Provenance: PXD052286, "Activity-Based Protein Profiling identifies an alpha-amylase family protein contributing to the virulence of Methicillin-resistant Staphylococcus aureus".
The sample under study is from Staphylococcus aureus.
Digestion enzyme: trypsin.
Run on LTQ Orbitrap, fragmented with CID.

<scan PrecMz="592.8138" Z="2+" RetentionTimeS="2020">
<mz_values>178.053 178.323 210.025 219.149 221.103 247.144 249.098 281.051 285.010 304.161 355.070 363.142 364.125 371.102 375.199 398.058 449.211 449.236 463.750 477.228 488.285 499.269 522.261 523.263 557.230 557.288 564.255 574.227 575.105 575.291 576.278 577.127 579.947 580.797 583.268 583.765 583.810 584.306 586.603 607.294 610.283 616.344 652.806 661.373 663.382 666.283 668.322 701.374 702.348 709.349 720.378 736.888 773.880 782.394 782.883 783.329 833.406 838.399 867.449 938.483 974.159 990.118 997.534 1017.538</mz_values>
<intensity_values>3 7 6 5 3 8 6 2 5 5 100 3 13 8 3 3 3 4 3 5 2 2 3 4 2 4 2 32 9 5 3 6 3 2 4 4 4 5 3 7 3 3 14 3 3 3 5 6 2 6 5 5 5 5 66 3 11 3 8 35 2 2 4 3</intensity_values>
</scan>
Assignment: FVAFLTEETK
P(correct): 90%
Precursor mass error: +0.5 ppm | Explained intensity: 16% | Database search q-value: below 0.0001 | Protein's organism: Staphylococcus aureus | Observed mass: 1183.613 Da | Order not shown by the fragments: F1-V2, T6-K10
Peak identities: [(219.149, "a2"), (247.144, "b2"), (583.810, "p-18^2"), (584.306, "p-17^2"), (607.294, "y5"), (661.373, "b6-18"), (720.378, "y6"), (867.449, "y7"), (938.483, "y8")]